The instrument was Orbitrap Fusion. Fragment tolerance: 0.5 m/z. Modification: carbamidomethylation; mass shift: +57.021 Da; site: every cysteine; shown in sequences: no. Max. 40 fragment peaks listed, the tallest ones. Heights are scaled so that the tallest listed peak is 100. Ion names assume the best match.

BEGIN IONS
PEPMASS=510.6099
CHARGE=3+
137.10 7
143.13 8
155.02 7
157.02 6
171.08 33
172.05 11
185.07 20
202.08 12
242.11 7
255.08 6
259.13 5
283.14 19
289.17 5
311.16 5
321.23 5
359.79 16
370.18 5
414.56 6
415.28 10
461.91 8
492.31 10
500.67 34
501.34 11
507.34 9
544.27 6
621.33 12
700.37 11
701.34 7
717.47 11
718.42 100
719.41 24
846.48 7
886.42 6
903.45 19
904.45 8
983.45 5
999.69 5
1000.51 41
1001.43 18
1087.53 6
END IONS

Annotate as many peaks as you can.
- y6, 718.42
- y9, 1000.51
- y9²⁺, 500.67
- b2, 171.08
- y6 isotope, 719.41
- y1, 185.07
- y8, 903.45
- y7³⁺, 283.14
- y9 isotope, 1001.43
- y6²⁺, 359.79
- y5, 621.33
- y4, 507.34
- a2, 143.13
- y8 isotope, 904.45
- b3, 242.11
- y7, 846.48
- y10²⁺, 544.27
- y10, 1087.53
- y8-NH3, 886.42
- y2, 321.23
- y9-NH3, 983.45

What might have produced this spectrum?
- LGASNSPGQPNSVK(+8.01)R(+10.01) (99%)